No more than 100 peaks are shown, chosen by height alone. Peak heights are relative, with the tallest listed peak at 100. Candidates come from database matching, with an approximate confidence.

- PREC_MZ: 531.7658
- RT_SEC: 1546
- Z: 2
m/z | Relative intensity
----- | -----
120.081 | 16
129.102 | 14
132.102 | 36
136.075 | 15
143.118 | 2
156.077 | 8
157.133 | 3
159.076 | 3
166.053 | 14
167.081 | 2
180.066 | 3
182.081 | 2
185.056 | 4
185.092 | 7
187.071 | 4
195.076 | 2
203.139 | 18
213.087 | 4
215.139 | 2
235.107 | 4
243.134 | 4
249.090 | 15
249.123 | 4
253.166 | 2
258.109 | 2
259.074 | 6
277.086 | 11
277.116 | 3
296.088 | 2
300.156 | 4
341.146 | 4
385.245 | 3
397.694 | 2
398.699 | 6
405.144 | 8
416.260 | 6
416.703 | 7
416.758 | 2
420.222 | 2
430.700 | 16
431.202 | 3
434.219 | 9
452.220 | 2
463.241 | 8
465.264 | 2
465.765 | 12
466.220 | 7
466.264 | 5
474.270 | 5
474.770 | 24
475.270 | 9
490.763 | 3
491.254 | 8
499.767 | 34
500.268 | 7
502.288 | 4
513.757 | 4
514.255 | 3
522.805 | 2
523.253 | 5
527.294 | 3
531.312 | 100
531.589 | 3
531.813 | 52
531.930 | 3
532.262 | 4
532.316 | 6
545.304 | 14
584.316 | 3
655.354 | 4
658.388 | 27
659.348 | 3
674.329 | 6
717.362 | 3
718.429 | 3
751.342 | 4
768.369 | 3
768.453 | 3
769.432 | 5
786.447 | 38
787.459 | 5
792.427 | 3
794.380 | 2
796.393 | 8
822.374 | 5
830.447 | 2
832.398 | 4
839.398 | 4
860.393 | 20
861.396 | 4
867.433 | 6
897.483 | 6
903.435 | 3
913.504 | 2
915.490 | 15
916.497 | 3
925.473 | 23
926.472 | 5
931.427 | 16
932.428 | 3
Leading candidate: M[Oxidation]EQLRGEAL
Match probability: 99%
Intensity explained: 42%
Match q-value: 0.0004
Protein match: Glutamine--tRNA ligase (QARS1, P47897)
Taxon: Homo sapiens
Measured neutral mass: 1061.517 Da
Fragment ions: 132.102 y1, 203.139 y2, 545.304 y5, 658.388 y6, 786.447 y7, 915.490 y8, 277.086 b2, 405.144 b3, 674.329 b5, 860.393 b7, 430.700 b7(2+), 931.427 b8, 466.220 b8(2+), 527.294 y5-18, 897.483 y8-18, 213.087 b2-64, 259.074 b2-18, 341.146 b3-64, 796.393 b7-64, 867.433 b8-64, 249.090 a2, 832.398 a7, 903.435 a8, 499.767 precursor-64(2+), 523.253 precursor-17(2+), 159.076 internal-GE-28, 187.071 internal-GE, 258.109 internal-EQ, 431.202 b7(2+) iso1, 500.268 precursor-64(2+) iso1, 861.396 b7 iso1, 916.497 y8 iso1, 932.428 b8 iso1

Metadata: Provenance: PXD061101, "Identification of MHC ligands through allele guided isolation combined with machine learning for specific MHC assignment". Source organism: Homo sapiens. Sample conditions: strain: LP-1; material: cell line MHC class I immunopeptides; extract: 50% acetonitrile C18 elution. Take into account that no protease digestion was applied to these peptides. Fragmentation by HCD; spectra measured on Q Exactive.